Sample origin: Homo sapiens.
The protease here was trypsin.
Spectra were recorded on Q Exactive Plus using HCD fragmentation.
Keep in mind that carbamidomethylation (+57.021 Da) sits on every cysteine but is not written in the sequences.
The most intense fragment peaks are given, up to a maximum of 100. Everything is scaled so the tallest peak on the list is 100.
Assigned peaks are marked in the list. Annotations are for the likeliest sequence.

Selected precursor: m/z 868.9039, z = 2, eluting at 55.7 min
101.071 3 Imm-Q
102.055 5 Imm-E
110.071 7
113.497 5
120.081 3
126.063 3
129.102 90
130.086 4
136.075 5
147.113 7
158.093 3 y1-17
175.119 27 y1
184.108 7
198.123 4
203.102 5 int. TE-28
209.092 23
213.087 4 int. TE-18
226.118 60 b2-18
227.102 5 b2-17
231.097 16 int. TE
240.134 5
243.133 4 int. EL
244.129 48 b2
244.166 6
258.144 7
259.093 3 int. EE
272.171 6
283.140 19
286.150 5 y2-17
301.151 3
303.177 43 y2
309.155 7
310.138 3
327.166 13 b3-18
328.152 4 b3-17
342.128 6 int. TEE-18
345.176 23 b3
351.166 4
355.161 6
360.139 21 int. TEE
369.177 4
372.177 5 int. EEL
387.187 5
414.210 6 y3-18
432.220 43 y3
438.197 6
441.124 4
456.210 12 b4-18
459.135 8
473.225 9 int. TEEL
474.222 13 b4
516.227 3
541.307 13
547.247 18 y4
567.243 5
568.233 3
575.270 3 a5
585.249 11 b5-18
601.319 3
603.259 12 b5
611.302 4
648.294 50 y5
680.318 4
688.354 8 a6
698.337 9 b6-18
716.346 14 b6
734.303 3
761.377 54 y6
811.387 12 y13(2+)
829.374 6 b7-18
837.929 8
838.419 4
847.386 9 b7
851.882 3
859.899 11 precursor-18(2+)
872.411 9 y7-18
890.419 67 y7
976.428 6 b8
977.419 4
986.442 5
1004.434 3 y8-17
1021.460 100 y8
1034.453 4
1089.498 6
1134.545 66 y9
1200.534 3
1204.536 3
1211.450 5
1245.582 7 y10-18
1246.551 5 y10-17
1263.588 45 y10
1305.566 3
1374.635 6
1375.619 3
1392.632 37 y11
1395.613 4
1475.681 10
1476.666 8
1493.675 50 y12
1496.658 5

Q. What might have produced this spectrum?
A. DKTEELMELTDEQR - 0.99